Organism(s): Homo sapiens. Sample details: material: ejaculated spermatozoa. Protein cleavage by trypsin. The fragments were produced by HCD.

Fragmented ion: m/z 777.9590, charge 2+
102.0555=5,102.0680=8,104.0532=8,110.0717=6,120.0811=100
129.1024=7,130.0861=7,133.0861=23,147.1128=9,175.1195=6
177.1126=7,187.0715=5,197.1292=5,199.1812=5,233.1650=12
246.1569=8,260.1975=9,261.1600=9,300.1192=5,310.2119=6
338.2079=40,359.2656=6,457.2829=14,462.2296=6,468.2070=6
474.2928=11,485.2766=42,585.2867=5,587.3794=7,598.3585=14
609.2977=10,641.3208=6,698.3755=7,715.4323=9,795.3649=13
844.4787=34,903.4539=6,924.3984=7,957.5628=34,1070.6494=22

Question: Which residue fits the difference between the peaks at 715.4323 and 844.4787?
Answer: Subtraction gives 129.0464, which matches the residue mass of glutamate (E) (129.0426).

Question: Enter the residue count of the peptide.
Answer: 13 residues in total.

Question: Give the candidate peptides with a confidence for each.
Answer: [Gln->pyro-Glu]-QILFLIEQIDVLK (confidence 0.99)

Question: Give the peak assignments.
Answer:
102.0555 → immonium E
120.0811 → immonium F
129.1024 → y1-H2O
130.0861 → y1-NH3
147.1128 → y1
197.1292 → a2
233.1650 → int(LF-CO)
260.1975 → y2
261.1600 → int(LF)
310.2119 → a3
338.2079 → b3
359.2656 → y3
457.2829 → a4
474.2928 → y4
485.2766 → b4
587.3794 → y5
598.3585 → b5
715.4323 → y6
844.4787 → y7
957.5628 → y8
1070.6494 → y9

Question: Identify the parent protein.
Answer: SUN domain-containing protein 3 (SUN3, Q8TAQ9), residues 122 to 134.

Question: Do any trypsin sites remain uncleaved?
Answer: No missed cleavages.

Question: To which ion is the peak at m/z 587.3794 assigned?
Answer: m/z: 587.3794 | Ion: y5 | Description: the last 5 residues (IDVLK), charge 1+